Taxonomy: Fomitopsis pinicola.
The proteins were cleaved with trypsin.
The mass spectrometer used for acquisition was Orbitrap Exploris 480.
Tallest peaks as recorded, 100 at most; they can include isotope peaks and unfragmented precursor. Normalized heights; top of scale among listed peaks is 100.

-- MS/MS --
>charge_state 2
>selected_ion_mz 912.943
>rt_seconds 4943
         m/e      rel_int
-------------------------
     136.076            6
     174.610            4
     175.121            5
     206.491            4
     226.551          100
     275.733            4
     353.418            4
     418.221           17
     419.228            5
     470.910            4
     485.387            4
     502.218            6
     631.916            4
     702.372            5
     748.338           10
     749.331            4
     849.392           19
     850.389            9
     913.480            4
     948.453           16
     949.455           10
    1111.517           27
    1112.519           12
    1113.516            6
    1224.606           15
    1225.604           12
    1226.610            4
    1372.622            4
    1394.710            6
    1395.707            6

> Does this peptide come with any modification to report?
None.

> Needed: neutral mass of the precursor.
Neutral mass = 2 × (m/z − 1.00728) = 1823.871 Da.

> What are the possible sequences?
VDDTGLLYVTGTGDWGR
Confidence in the match: very likely, 85%
Not ruled out: none of these, long shot, 15%

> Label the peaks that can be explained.
imm Y = 136.076; y1 = 175.121; y3 = 418.221; y3 M+1 = 419.228; y7 = 748.338; y8 = 849.392; y8 M+1 = 850.389; y9 = 948.453; y9 M+1 = 949.455; y10 = 1111.517; y10 M+1 = 1112.519; y10 M+2 = 1113.516; y11 = 1224.606; y11 M+1 = 1225.604; y11 M+2 = 1226.610; y13 = 1394.710; y13 M+1 = 1395.707